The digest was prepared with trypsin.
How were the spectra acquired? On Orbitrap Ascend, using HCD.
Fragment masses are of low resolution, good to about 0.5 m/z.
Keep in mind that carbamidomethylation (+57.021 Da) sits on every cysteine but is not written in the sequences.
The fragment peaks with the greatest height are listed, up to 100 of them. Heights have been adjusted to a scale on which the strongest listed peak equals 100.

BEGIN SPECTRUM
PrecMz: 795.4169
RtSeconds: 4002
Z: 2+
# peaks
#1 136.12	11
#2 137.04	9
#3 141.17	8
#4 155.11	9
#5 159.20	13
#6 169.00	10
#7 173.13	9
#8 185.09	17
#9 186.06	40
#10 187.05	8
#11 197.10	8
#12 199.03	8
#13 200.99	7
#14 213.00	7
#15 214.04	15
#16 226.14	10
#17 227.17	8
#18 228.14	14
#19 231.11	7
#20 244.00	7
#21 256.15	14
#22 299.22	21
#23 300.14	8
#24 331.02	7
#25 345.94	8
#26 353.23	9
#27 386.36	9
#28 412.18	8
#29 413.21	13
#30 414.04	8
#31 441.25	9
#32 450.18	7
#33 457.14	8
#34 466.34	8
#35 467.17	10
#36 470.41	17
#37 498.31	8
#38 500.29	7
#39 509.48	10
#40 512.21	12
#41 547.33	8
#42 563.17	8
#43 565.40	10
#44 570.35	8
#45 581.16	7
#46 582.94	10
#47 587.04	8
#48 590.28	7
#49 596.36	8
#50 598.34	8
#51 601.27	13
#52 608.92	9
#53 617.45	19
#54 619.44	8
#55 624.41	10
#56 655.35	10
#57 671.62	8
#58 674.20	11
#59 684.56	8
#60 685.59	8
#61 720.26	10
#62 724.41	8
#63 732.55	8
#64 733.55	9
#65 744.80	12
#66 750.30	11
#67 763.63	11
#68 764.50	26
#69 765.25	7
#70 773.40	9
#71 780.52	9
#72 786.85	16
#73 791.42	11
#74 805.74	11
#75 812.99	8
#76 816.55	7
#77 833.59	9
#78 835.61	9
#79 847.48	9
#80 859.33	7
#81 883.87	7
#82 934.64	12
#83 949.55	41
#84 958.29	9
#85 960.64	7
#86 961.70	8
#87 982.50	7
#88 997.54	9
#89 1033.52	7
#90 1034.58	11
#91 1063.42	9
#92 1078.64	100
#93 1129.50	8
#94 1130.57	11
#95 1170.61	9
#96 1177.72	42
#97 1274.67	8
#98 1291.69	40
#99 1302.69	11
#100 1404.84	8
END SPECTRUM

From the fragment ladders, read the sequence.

The precursor at m/z 795.4169 with charge 2+ has a neutral mass of 1588.819 Da.

Reading the y ions from the C-terminus, with water plus a proton (19.018) as the start:
y(n) 185.09: +166.07 = a stretch that the mass alone does not identify
y(n) 256.15: +71.06 = A
y(n) 470.41: +214.26 = a gap that fits D + V, or L/I + T (order open)
y(n) 617.45: +147.04 = F
y(n) 764.50: +147.05 = F
y(n) 835.61: +71.11 = A
y(n) 949.55: +113.94 = N
y(n) 1078.64: +129.09 = E
y(n) 1177.72: +99.08 = V
y(n) 1291.69: +113.97 = N
y(n) 1404.84: +113.15 = L/I
End of the y ladder to MH+: 184.99 = a gap that fits A + N, or G + K/Q (order open)

In the b series, reading runs from the N-terminus and begins at a proton (1.007):
b2 186.06: +185.05 = a gap that fits A + N, or G + K/Q (order open)
b3 299.22: +113.16 = L/I
b4 413.21: +113.99 = N
b5 512.21: +99.00 = V

So far the sequence reads [185.05]LNVENAFF[214.26]A[166.07], with masses in place of the unread parts. Any L could be I.

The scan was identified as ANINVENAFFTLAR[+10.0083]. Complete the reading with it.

185.05 = AN (calculated 185.080)
214.26 = TL (calculated 214.132)
166.07 = R[+10.0083] (calculated 166.109)
Whole peptide: calculated 1588.824 Da, measured 1588.819.

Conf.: 0.99
Peak assignments:
y1 +R[+10.0083] 185.09
y2 +A 256.15
y4 +TL 470.41
y5 +F 617.45
y6 +F 764.50
y7 +A 835.61
y8 +N 949.55
y9 +E 1078.64
y10 +V 1177.72
y11 +N 1291.69
y12 +I 1404.84
b2 +AN 186.06
b3 +I 299.22
b4 +N 413.21
b5 +V 512.21
y11-NH3 1274.67
b2-NH3 169.00
b6-NH3 624.41